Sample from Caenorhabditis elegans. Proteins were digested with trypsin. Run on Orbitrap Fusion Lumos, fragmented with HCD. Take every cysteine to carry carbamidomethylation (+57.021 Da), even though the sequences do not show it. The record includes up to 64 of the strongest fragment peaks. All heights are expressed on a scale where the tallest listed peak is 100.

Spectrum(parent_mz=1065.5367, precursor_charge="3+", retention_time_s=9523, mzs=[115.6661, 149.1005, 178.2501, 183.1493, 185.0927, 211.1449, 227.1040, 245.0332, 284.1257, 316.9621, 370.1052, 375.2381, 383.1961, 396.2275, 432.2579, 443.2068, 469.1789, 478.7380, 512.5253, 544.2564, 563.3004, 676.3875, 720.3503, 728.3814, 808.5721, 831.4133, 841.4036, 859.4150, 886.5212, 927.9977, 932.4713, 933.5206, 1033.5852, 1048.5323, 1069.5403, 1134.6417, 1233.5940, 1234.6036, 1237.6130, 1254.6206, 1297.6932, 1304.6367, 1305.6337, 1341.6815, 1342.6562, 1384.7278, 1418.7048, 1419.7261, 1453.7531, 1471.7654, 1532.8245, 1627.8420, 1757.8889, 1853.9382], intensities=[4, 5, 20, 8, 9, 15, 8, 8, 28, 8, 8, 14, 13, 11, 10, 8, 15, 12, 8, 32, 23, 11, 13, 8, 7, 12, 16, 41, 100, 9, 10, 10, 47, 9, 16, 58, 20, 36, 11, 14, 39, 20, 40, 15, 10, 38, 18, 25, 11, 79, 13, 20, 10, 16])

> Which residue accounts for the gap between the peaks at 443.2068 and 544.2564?
The step is 101.0496; threonine (T) has residue mass 101.0477 and matches it.

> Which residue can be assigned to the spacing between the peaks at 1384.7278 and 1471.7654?
A residue mass of 87.0320, that of serine (S), matches the observed gap of 87.0376.

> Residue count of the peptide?
Residues: 30.

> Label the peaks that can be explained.
mz,ion
375.2381,y3 +SLR
432.2579,y4 +G
563.3004,y5 +M
676.3875,y6 +I
886.5212,y8 +PL
1033.5852,y9 +F
1134.6417,y10 +T
1297.6932,y11 +Y
1384.7278,y12 +S
1471.7654,y13 +S
1627.8420,y15 +GV
1853.9382,y17 +PE
443.2068,b4
544.2564,b5 +T
859.4150,b8 +PFA
478.7380,b9(2+) +P
1069.5403,b10 +L
1254.6206,b12 +GQ
1341.6815,b13 +S
1453.7531,y13-H2O
841.4036,b8-H2O
1237.6130,b12-NH3
831.4133,a8
183.1493,PL-CO internal
185.0927,SP internal
211.1449,PL internal
227.1040,PE internal
284.1257,PEG internal
383.1961,PEGV internal
396.2275,PLGQ internal

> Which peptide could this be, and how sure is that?
ASFHTPFAPLGQSPEGVSSYTFPLIMGSLR - 99%

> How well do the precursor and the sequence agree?
The calculated m/z equals 1065.5375; accordingly, the error equals -0.7 ppm.

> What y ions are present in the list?
y3, y4, y5, y6, y8, y9, y10, y11, y12, y13, y15 and y17.

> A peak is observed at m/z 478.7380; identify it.
m/z 478.7380 corresponds to b9(2+), i.e. the first 9 residues (ASFHTPFAP), charge 2+.

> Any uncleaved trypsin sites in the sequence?
Missed cleavages: none.